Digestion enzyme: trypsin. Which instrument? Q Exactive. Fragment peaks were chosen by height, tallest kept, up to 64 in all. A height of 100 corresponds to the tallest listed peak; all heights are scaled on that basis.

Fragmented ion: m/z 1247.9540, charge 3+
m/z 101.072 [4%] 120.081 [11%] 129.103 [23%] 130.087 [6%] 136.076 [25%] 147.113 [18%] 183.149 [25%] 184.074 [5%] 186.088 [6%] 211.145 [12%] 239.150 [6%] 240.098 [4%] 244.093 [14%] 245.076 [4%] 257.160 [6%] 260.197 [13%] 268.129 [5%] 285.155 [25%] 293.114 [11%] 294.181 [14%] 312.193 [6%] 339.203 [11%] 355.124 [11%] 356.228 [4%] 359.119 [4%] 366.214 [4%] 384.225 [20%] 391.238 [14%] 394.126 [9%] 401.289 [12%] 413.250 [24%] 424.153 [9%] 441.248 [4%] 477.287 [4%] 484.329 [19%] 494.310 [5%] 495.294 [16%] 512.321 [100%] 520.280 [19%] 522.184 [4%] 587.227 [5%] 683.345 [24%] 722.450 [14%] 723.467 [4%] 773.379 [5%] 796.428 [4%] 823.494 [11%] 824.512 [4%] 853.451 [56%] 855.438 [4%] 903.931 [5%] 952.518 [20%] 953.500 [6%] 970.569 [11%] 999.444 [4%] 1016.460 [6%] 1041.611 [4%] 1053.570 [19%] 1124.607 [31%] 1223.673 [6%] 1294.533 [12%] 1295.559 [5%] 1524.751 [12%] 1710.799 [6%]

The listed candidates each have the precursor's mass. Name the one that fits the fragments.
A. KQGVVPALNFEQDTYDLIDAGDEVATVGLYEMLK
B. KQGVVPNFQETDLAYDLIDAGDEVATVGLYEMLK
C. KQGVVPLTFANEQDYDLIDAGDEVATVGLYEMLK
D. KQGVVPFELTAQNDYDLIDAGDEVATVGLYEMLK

C, which is KQGVVPLTFANEQDYDLIDAGDEVATVGLYEMLK.

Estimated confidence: confident, 98%
Peak annotations: 147.113 -> y1; 260.197 -> y2; 391.238 -> y3; 520.280 -> y4; 683.345 -> y5; 796.428 -> y6; 853.451 -> y7; 952.518 -> y8; 1053.570 -> y9; 1124.607 -> y10; 1223.673 -> y11; 1524.751 -> y14; 257.160 -> b2; 413.250 -> b4; 512.321 -> b5; 722.450 -> b7; 823.494 -> b8; 970.569 -> b9; 1041.611 -> b10; 129.103 -> y1-H2O; 130.087 -> y1-NH3; 239.150 -> b2-H2O; 120.081 -> b2-H2O++; 494.310 -> b5-H2O; 495.294 -> b5-NH3; 183.149 -> int. PL-CO; 186.088 -> int. QG; 211.145 -> int. PL; 244.093 -> int. NE; 245.076 -> int. DE; 285.155 -> int. QGV; 293.114 -> int. YE; 294.181 -> int. PLT-H2O; 312.193 -> int. PLT; 359.119 -> int. DAGD; 384.225 -> int. QGVV; 394.126 -> int. DYD; 424.153 -> int. YEM; 522.184 -> int. QDYD; 101.072 -> immonium Q; 136.076 -> immonium Y